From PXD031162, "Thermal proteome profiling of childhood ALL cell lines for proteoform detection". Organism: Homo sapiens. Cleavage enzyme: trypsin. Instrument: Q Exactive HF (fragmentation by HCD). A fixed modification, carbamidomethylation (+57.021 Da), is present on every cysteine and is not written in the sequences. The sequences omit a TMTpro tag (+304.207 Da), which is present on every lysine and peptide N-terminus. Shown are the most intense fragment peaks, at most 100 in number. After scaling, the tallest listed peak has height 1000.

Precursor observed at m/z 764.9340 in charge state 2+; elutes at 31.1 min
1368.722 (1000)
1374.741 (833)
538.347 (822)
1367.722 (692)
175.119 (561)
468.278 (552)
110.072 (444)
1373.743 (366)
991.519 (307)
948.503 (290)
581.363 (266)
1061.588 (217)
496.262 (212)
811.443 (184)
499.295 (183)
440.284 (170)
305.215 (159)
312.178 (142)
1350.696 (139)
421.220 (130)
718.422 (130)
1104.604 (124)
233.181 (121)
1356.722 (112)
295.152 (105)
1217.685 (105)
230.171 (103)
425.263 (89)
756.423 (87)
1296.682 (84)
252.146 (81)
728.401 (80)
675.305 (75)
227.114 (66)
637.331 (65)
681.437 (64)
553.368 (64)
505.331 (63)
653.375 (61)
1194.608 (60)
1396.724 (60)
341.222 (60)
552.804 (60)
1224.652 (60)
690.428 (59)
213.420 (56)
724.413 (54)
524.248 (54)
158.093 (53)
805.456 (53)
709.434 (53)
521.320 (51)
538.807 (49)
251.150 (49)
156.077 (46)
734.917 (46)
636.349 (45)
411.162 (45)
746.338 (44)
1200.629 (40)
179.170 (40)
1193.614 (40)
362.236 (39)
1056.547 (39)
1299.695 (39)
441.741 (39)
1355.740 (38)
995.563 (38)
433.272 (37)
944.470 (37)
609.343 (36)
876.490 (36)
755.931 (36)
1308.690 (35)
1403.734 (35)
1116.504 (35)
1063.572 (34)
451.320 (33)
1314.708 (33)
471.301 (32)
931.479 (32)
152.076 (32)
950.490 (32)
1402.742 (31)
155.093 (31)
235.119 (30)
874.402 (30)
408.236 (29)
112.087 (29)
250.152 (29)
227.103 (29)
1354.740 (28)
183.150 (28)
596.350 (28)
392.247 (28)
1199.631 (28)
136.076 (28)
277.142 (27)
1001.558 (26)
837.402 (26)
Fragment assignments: 175.119 -> y(1) +R, 312.178 -> y(2) +H, 425.263 -> y(3) +I, 538.347 -> y(4) +I, 653.375 -> y(5) +D, 724.413 -> y(6) +A, 811.443 -> y(7) +S, 948.503 -> y(8) +H, 1061.588 -> y(9) +I, 468.278 -> b(1) +Y, 581.363 -> b(2) +I, 718.422 -> b(3) +H, 805.456 -> b(4) +S, 876.490 -> b(5) +A, 991.519 -> b(6) +D, 496.262 -> b(6)++, 1104.604 -> b(7) +I, 552.804 -> b(7)++, 1217.685 -> b(8) +I, 609.343 -> b(8)++, 1354.740 -> b(9) +H, 158.093 -> y(1)-NH3, 295.152 -> y(2)-NH3, 408.236 -> y(3)-NH3, 521.320 -> y(4)-NH3, 636.349 -> y(5)-NH3, 931.479 -> y(8)-NH3, 440.284 -> a(1), 553.368 -> a(2), 690.428 -> a(3), 755.931 -> precursor-H2O++, 756.423 -> precursor-NH3++, 251.150 -> int(IH), 411.162 -> int(HSAD), 110.072 -> imm. H, 112.087 -> imm. R-NH3, 136.076 -> imm. Y, 305.215 -> intact tag, 1355.740 -> b(9) isotope
Leading candidate: YIHSADIIHR, 0.99
Elemental formula: C63[13C]7H110N18[15N]2O18 | Calculated monoisotopic mass: 1527.8483 Da | Explained intensity: 50% | Cleavages seen: 9 of 9 | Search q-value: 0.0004